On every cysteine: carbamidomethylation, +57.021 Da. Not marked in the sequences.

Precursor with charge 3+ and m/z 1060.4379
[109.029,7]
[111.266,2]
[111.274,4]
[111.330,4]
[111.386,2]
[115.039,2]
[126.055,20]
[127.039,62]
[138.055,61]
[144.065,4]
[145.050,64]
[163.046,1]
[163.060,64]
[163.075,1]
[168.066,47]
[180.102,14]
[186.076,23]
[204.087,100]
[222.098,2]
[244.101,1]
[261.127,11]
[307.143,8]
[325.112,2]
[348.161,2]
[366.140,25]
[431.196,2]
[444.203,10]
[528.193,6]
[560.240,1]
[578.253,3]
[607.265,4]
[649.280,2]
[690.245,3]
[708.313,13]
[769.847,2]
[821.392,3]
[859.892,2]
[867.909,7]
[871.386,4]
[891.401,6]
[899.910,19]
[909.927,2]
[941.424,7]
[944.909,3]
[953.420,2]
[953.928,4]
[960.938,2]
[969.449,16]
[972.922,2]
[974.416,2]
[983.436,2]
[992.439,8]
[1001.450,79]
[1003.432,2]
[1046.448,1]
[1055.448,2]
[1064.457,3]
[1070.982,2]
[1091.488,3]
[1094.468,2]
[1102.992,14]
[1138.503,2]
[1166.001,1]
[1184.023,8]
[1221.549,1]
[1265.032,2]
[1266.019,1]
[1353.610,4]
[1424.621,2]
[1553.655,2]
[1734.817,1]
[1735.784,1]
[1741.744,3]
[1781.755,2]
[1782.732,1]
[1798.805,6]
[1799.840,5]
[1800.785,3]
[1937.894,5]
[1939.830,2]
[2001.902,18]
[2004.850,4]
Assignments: y2 +CK 307.14, y3 +H 444.20, y4 +Y 607.27, y5 +T 708.31, y6 +I 821.39, y10 1221.55, y13^2+ +STE 769.85, b2 +LM[+15.9949] 261.13, b3 +S 348.16, b5 +TE 578.25, b6 +A 649.28, b10 1091.49, b4-H2O 431.20, b5-H2O 560.24, HexNAc fragment 138.06, HexNAc fragment 144.07, HexNAc-2H2O 168.07, HexNAc-H2O 186.08, HexNAc 204.09, HexHexNAc 366.14, Hex2HexNAc 528.19, Y0^2+ 899.91, Y1^2+ 1001.45, Y2^2+ 1102.99, Y3^2+ 1184.02, Y4^2+ 1265.03, Y0 1798.81, Y1 2001.90
Proposed peptide: LM[+15.9949]STEASQN[+1378.4757]ITYHCK via the M+2 peak
Certainty: 0.90
Modified residues: oxidation on M2 and an N-glycan of composition HexNAc2Hex6 on N9
Formula: C126H205N23O67S2
Calculated monoisotopic mass: 3176.2783 Da
Order not shown by the fragments: L1-M2, T4-E5, S7-N9, C14-K15

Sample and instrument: Proteins were subjected to digestion with trypsin. Instrument: Q Exactive.